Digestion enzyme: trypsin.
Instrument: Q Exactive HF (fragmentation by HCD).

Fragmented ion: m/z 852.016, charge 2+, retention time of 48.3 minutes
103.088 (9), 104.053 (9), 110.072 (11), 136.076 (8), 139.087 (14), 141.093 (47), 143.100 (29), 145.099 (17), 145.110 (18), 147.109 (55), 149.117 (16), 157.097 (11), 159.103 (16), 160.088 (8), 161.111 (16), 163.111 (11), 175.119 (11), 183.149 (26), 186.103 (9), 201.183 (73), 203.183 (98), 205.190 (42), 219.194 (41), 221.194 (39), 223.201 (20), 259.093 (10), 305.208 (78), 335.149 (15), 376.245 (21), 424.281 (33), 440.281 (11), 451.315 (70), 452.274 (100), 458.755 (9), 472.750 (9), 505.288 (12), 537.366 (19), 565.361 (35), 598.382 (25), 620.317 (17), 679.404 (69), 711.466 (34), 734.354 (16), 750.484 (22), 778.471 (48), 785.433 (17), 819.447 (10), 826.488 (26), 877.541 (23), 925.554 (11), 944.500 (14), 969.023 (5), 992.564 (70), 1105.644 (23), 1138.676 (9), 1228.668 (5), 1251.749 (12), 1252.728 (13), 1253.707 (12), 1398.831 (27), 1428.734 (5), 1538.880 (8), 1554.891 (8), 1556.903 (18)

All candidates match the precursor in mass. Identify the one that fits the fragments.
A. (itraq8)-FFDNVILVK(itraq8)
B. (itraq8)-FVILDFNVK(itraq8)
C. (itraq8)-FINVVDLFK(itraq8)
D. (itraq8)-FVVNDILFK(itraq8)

C, sequence (itraq8)-FINVVDLFK(itraq8). Per candidate, the matched b and y ions number 4 for A, 4 for B, 15 for C and 8 for D.

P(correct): 99%
Annotation: intact tag at 305.21, a1 at 424.28, y1 at 451.32, b1 at 452.27, a2 at 537.37, b2 at 565.36, y2 at 598.38, b3 at 679.40, y3 at 711.47, b4 at 778.47, y4 at 826.49, b5 at 877.54, y5 at 925.55, b6 at 992.56, b7 at 1105.64, y7 at 1138.68, y8 at 1251.75, b8 at 1252.73